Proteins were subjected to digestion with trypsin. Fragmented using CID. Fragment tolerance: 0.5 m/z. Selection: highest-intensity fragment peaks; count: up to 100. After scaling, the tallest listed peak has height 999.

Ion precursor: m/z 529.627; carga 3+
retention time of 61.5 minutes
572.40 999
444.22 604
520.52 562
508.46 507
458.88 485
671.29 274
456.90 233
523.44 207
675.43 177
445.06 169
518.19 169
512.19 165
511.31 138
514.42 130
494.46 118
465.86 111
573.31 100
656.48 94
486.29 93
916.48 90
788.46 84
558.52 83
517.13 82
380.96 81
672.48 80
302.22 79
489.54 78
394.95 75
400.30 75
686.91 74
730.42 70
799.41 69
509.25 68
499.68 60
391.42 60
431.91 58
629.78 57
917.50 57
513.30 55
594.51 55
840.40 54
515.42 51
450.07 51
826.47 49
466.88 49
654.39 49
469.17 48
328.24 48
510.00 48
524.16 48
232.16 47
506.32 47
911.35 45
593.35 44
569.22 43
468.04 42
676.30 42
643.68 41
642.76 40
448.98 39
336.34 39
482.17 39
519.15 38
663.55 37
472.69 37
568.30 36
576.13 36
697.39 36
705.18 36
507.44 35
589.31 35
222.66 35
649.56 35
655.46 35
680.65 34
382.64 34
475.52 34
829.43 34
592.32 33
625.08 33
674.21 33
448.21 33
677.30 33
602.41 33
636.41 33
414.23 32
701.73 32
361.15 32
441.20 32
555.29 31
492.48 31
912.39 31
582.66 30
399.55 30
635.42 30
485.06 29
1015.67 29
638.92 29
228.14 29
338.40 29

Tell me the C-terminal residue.
Residue: arginine (R).

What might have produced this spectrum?
1) PLHDLVLQVQPGDR (0.99)

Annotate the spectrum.
y4	444.22
y4 13C	445.06
y8 2+	456.90
b8 2+	458.88
y9 2+	506.32
b9 2+	508.46
b10 2+ or y5	572.40
y6	671.29
y6 13C	672.48
b6	675.43
b6 13C	676.30
b7	788.46
y7	799.41
b8	916.48
b8 13C	917.50
b9	1015.67

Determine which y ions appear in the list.
y4, y6, y7, y8 and y9.

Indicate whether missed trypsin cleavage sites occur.
No, none.